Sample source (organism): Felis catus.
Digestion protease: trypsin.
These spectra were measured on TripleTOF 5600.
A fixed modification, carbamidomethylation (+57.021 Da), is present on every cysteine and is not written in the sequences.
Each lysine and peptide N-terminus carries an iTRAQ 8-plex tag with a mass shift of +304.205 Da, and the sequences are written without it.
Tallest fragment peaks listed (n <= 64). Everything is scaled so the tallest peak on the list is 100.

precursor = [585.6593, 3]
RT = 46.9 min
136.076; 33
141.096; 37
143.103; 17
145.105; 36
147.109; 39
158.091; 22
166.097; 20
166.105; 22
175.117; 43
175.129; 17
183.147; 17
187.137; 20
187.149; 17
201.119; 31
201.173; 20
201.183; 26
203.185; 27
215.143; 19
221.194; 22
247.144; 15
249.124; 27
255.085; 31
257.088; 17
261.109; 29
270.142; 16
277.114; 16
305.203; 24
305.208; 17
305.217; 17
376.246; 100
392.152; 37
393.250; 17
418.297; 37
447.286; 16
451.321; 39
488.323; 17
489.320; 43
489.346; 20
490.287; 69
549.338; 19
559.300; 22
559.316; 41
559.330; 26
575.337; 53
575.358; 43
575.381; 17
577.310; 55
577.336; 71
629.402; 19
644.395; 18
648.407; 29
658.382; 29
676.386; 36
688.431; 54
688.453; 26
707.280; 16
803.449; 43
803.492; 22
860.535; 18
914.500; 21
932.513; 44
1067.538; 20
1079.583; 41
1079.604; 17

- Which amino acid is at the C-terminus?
  Arginine, R.

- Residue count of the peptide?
  Peptide length = 13 residues.

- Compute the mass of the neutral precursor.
  1753.956 Da, which is the difference m/z − 1.00728 multiplied by 3.

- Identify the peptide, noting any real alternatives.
  1. ANSVFEDLSVTLR (99%)

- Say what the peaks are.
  [(158.091, "y1-NH3"), (175.117, "y1"), (376.246, "b1"), (488.323, "y4"), (490.287, "b2"), (549.338, "a3"), (559.316, "b3-H2O"), (575.358, "y5"), (577.336, "b3"), (658.382, "b4-H2O"), (676.386, "b4"), (688.431, "y6"), (803.449, "y7"), (914.500, "y8-H2O"), (932.513, "y8"), (1067.538, "b7"), (1079.583, "y9")]

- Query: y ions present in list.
  y1, y4, y5, y6, y7, y8 and y9.

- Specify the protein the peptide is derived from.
  Renin receptor (ATP6AP2, A0ABI7VWA1), residues 141 to 153.

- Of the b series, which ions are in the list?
  b1, b2, b3, b4 and b7.